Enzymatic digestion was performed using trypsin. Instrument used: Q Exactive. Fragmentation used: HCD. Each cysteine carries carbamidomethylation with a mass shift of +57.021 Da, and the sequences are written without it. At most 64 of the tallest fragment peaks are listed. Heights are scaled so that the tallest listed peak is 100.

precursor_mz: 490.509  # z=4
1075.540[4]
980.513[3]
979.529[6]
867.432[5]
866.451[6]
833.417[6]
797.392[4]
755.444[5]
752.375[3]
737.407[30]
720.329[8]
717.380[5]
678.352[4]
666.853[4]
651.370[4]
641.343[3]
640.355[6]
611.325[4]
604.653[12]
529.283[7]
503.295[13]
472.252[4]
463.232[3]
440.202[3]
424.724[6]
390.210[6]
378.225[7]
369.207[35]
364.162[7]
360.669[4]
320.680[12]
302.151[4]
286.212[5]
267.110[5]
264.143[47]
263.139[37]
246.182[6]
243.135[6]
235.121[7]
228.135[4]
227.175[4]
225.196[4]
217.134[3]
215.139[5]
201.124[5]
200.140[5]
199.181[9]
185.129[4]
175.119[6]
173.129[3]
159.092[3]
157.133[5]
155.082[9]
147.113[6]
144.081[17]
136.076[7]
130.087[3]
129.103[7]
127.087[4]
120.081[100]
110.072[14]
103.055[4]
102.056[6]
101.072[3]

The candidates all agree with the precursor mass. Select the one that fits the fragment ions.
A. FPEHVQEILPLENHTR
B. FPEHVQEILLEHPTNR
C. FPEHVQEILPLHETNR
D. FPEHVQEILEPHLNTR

D - FPEHVQEILEPHLNTR. Matched b and y ion counts: 7 for A, 7 for B, 7 for C and 11 for D.

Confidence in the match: 0.99
Fragment annotation: 175.12: y1; 390.21: y3; 503.30: y4; 640.36: y5; 320.68: y5++; 737.41: y6; 369.21: y6++; 866.45: y7; 979.53: y8; 529.28: y13+++; 604.65: y15+++; 424.72: y7-H2O++; 666.85: y11-NH3++; 833.42: b14-H2O++; 217.13: a2; 199.18: internal IL-CO; 200.14: internal VQ-CO; 215.14: internal EI-CO; 227.18: internal IL; 228.14: internal VQ; 235.12: internal PH; 243.14: internal EI; 267.11: internal EH; 364.16: internal PEH; 463.23: internal PEHV; 720.33: internal PEHVQE; 101.07: imm(Q); 102.06: imm(E); 110.07: imm(H); 120.08: imm(F)